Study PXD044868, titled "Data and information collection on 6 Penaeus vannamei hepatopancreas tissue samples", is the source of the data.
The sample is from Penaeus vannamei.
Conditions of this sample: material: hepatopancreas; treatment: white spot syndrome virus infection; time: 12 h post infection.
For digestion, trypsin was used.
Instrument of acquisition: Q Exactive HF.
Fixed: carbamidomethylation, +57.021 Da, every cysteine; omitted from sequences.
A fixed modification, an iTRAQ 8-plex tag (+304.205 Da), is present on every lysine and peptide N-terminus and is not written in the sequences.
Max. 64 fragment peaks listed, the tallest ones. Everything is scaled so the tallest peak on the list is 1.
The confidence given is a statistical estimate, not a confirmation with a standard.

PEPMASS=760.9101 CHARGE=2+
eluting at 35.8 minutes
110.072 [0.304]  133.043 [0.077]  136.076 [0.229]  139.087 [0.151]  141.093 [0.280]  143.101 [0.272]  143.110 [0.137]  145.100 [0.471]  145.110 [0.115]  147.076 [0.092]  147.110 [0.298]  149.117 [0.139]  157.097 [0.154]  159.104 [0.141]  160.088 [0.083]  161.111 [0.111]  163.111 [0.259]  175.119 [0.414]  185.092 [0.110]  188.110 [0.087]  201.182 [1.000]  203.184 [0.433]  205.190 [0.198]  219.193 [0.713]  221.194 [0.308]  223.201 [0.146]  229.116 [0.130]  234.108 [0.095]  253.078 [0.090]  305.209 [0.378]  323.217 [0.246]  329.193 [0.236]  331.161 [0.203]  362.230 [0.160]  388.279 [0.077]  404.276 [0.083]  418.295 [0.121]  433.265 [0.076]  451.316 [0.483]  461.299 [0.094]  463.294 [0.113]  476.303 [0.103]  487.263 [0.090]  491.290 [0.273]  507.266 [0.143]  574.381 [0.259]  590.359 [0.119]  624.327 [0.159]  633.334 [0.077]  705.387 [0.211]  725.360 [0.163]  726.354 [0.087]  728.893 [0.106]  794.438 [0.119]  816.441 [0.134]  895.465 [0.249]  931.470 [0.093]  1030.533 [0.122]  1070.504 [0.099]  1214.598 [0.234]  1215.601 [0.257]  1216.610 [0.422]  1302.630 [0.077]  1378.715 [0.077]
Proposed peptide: WVDYSDK - fairly high
Modified residues: only the fixed ones
Molecular formula: C56[13C]14H105N15[15N]2O20
Precursor mass error: -5.0 ppm
Share of listed intensity explained: 14%
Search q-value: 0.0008
Source protein: Putative serine/threonine-protein kinase PLK1-like (C7M84_005171, A0A423TIR4)
Position in protein: 202-208
Organism: Penaeus vannamei
Order taken from the database: Y4-D6
Annotated peaks: 451.316 y1; 816.441 y4; 931.470 y5; 1030.533 y6; 491.290 b1; 590.359 b2; 705.387 b3; 1070.504 b6; 463.294 a1; 136.076 Imm-Y